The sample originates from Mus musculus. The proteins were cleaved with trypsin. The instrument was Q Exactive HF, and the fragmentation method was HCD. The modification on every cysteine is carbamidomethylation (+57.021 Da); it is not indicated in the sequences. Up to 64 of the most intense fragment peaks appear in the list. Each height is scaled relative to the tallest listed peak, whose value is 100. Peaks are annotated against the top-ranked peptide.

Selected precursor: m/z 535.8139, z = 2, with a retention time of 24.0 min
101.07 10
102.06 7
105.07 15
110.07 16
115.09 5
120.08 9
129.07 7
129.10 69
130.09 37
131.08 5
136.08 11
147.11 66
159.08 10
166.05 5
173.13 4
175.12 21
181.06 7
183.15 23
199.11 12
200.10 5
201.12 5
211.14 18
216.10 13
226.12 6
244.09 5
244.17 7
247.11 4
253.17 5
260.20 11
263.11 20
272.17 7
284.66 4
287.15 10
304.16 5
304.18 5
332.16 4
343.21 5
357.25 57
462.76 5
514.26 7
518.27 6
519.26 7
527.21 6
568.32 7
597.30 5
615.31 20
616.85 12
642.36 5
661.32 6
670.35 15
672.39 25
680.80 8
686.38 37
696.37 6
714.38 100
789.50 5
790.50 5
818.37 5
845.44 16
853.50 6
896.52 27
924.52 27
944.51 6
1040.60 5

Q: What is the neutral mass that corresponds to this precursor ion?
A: Neutral mass: 1069.613 Da; formula: (m/z − 1.00728) × 2.

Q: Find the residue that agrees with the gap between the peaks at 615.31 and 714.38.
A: The difference is 99.07, which corresponds to valine (V), residue mass 99.07.

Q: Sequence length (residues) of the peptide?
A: Its length is 9 residues.

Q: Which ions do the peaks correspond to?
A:
147.11 → y1 +K
260.20 → y2 +L
357.25 → y3 +P
514.26 → b4
615.31 → b5 +T
714.38 → b6 +V
924.52 → b8 +PL
462.76 → b8++
129.10 → y1-H2O
130.09 → y1-NH3
253.17 → b2-NH3
597.30 → b5-H2O
696.37 → b6-H2O
686.38 → a6
896.52 → a8
102.06 → immonium E

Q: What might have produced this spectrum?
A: LRDETVPLK, probability 0.99

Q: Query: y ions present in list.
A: y1, y2 and y3.

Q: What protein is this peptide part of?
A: E3 ubiquitin-protein ligase RNF213 (Rnf213, E9Q555), residues 1975 to 1983.

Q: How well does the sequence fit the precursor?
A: By calculation the m/z is 535.8139, which means an error of +0.1 ppm.